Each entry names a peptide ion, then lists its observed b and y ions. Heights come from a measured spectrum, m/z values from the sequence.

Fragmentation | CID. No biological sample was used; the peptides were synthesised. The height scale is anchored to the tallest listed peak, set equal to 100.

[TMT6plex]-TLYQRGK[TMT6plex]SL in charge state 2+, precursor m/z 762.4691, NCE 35
mass = 331.218 int = 20.5 ion = b1
mass = 444.302 int = 20.5 ion = b2
mass = 540.822 int = 7.7 ion = y7++
mass = 576.392 int = 7.7 ion = y3
mass = 597.364 int = 10.3 ion = y8++
mass = 607.365 int = 20.5 ion = b3
mass = 633.413 int = 53.9 ion = y4
mass = 653.406 int = 35.9 ion = b7++
mass = 696.922 int = 100.0 ion = b8++
mass = 735.424 int = 15.4 ion = b4
mass = 789.514 int = 10.3 ion = y5
mass = 891.525 int = 23.1 ion = b5
mass = 917.573 int = 10.3 ion = y6
mass = 948.546 int = 5.1 ion = b6
mass = 1080.636 int = 28.2 ion = y7
mass = 1193.720 int = 23.1 ion = y8

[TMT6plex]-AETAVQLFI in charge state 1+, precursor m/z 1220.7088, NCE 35
mass = 430.250 int = 6.0 ion = b2
mass = 531.298 int = 10.0 ion = b3
mass = 602.335 int = 23.0 ion = b4
mass = 701.403 int = 40.0 ion = b5
mass = 829.462 int = 63.0 ion = b6
mass = 942.546 int = 100.0 ion = b7
mass = 1089.614 int = 86.0 ion = b8

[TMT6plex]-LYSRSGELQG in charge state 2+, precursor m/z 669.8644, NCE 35
mass = 317.182 int = 2.0 ion = y3
mass = 343.254 int = 16.0 ion = b1
mass = 417.209 int = 1.0 ion = y8++
mass = 418.745 int = 3.0 ion = b5++
mass = 447.256 int = 5.0 ion = b6++
mass = 498.741 int = 1.0 ion = y9++
mass = 503.246 int = 6.0 ion = y5
mass = 506.318 int = 11.0 ion = b2
mass = 511.777 int = 79.0 ion = b7++
mass = 568.319 int = 26.0 ion = b8++
mass = 590.278 int = 2.0 ion = y6
mass = 593.350 int = 8.0 ion = b3
mass = 632.348 int = 100.0 ion = b9++
mass = 746.379 int = 4.0 ion = y7
mass = 749.451 int = 5.0 ion = b4
mass = 833.411 int = 14.0 ion = y8
mass = 893.504 int = 2.0 ion = b6
mass = 996.474 int = 46.0 ion = y9
mass = 1022.547 int = 9.0 ion = b7
mass = 1135.631 int = 9.0 ion = b8

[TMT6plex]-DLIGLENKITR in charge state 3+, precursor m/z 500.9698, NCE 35
mass = 175.119 int = 40.8 ion = y1
mass = 259.176 int = 6.1 ion = y4++
mass = 276.167 int = 30.6 ion = y2
mass = 316.198 int = 42.8 ion = y5++
mass = 345.197 int = 14.3 ion = b1
mass = 380.719 int = 6.1 ion = y6++
mass = 389.251 int = 89.8 ion = y3
mass = 437.261 int = 26.5 ion = y7++
mass = 458.281 int = 59.2 ion = b2
mass = 465.772 int = 14.3 ion = y8++
mass = 517.346 int = 24.5 ion = y4
mass = 522.314 int = 6.1 ion = y9++
mass = 556.829 int = 12.2 ion = b8++
mass = 571.365 int = 42.8 ion = b3
mass = 578.856 int = 12.2 ion = y10++
mass = 613.371 int = 22.4 ion = b9++
mass = 628.387 int = 100.0 ion = b4
mass = 631.389 int = 53.1 ion = y5
mass = 663.895 int = 18.4 ion = b10++
mass = 741.471 int = 57.1 ion = b5
mass = 760.431 int = 26.5 ion = y6
mass = 870.513 int = 36.7 ion = b6
mass = 930.537 int = 8.2 ion = y8
mass = 984.556 int = 8.2 ion = b7

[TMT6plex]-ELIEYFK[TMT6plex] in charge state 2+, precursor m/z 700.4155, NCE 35
mass = 359.213 int = 68.0 ion = b1
mass = 376.276 int = 71.0 ion = y1
mass = 464.771 int = 2.0 ion = y5++
mass = 472.297 int = 81.0 ion = b2
mass = 521.313 int = 2.0 ion = y6++
mass = 523.344 int = 50.0 ion = y2
mass = 585.381 int = 88.0 ion = b3
mass = 686.407 int = 88.0 ion = y3
mass = 714.424 int = 66.0 ion = b4
mass = 815.450 int = 100.0 ion = y4
mass = 877.487 int = 42.0 ion = b5
mass = 928.534 int = 56.0 ion = y5
mass = 1024.555 int = 28.0 ion = b6
mass = 1041.618 int = 53.0 ion = y6

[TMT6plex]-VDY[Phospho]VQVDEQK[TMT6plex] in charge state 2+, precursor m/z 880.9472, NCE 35
mass = 329.239 int = 12.0 ion = b1
mass = 376.276 int = 15.0 ion = y1
mass = 444.266 int = 41.0 ion = b2
mass = 504.334 int = 23.0 ion = y2
mass = 633.377 int = 92.0 ion = y3
mass = 659.318 int = 1.0 ion = y8++
mass = 687.295 int = 16.0 ion = b3
mass = 716.832 int = 2.0 ion = y9++
mass = 748.404 int = 38.0 ion = y4
mass = 786.364 int = 22.0 ion = b4
mass = 847.472 int = 23.0 ion = y5
mass = 914.422 int = 30.0 ion = b5
mass = 975.531 int = 19.0 ion = y6
mass = 1013.491 int = 29.0 ion = b6
mass = 1074.599 int = 15.0 ion = y7
mass = 1128.518 int = 100.0 ion = b7
mass = 1257.560 int = 24.0 ion = b8
mass = 1317.629 int = 34.0 ion = y8
mass = 1385.619 int = 15.0 ion = b9
mass = 1432.656 int = 25.0 ion = y9

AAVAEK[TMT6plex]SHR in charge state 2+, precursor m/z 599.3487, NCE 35
mass = 175.119 int = 4.0 ion = y1
mass = 312.178 int = 1.0 ion = y2
mass = 313.187 int = 1.0 ion = b4
mass = 378.738 int = 11.0 ion = y4++
mass = 399.210 int = 2.0 ion = y3
mass = 400.247 int = 1.0 ion = b6++
mass = 442.230 int = 1.0 ion = b5
mass = 443.763 int = 3.0 ion = b7++
mass = 478.777 int = 100.0 ion = y6++
mass = 512.293 int = 2.0 ion = b8++
mass = 528.312 int = 8.0 ion = y7++
mass = 563.830 int = 7.0 ion = y8++
mass = 756.468 int = 3.0 ion = y4
mass = 799.488 int = 4.0 ion = b6
mass = 885.510 int = 2.0 ion = y5
mass = 886.520 int = 4.0 ion = b7
mass = 956.547 int = 3.0 ion = y6
mass = 1023.578 int = 11.0 ion = b8

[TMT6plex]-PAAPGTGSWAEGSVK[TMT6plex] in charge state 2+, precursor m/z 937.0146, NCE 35
mass = 376.276 int = 12.0 ion = y1
mass = 398.260 int = 31.0 ion = b2
mass = 469.297 int = 47.0 ion = b3
mass = 475.344 int = 5.0 ion = y2
mass = 562.376 int = 3.0 ion = y3
mass = 619.398 int = 24.0 ion = y4
mass = 623.371 int = 3.0 ion = b5
mass = 702.870 int = 6.0 ion = y12++
mass = 724.419 int = 5.0 ion = b6
mass = 738.388 int = 1.0 ion = y13++
mass = 748.440 int = 10.0 ion = y5
mass = 781.441 int = 3.0 ion = b7
mass = 819.477 int = 12.0 ion = y6
mass = 868.473 int = 6.0 ion = b8
mass = 1005.557 int = 7.0 ion = y7
mass = 1054.552 int = 6.0 ion = b9
mass = 1092.589 int = 5.0 ion = y8
mass = 1125.589 int = 7.0 ion = b10
mass = 1149.610 int = 12.0 ion = y9
mass = 1250.658 int = 5.0 ion = y10
mass = 1254.632 int = 18.0 ion = b11
mass = 1307.679 int = 7.0 ion = y11
mass = 1311.653 int = 3.0 ion = b12
mass = 1398.685 int = 7.0 ion = b13
mass = 1404.732 int = 100.0 ion = y12
mass = 1475.769 int = 16.0 ion = y13
mass = 1497.754 int = 9.0 ion = b14
mass = 1546.806 int = 3.0 ion = y14

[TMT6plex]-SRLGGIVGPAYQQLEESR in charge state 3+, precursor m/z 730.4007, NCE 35
mass = 237.155 int = 1.0 ion = b2++
mass = 262.151 int = 23.0 ion = y2
mass = 350.719 int = 5.0 ion = b5++
mass = 391.194 int = 11.0 ion = y3
mass = 407.261 int = 6.0 ion = b6++
mass = 456.795 int = 16.0 ion = b7++
mass = 473.303 int = 2.0 ion = b2
mass = 485.306 int = 28.0 ion = b8++
mass = 520.236 int = 15.0 ion = y4
mass = 526.754 int = 2.0 ion = y8++
mass = 533.832 int = 16.0 ion = b9++
mass = 569.351 int = 56.0 ion = b10++
mass = 586.387 int = 2.0 ion = b3
mass = 610.799 int = 26.0 ion = y10++
mass = 633.320 int = 19.0 ion = y5
mass = 639.310 int = 12.0 ion = y11++
mass = 643.409 int = 1.0 ion = b4
mass = 650.882 int = 37.0 ion = b11++
mass = 688.844 int = 3.0 ion = y12++
mass = 700.430 int = 10.0 ion = b5
mass = 714.912 int = 60.0 ion = b12++
mass = 745.386 int = 2.0 ion = y13++
mass = 761.379 int = 21.0 ion = y6
mass = 778.941 int = 41.0 ion = b13++
mass = 813.514 int = 14.0 ion = b6
mass = 835.483 int = 19.0 ion = b14++
mass = 889.437 int = 26.0 ion = y7
mass = 900.004 int = 56.0 ion = b15++
mass = 912.583 int = 23.0 ion = b7
mass = 937.000 int = 3.0 ion = y17++
mass = 964.526 int = 100.0 ion = b16++
mass = 969.604 int = 21.0 ion = b8
mass = 1008.042 int = 15.0 ion = b17++
mass = 1052.501 int = 25.0 ion = y8
mass = 1123.538 int = 8.0 ion = y9
mass = 1137.694 int = 6.0 ion = b10
mass = 1220.591 int = 14.0 ion = y10
mass = 1277.612 int = 18.0 ion = y11
mass = 1300.757 int = 5.0 ion = b11
mass = 1376.680 int = 3.0 ion = y12
mass = 1428.816 int = 2.0 ion = b12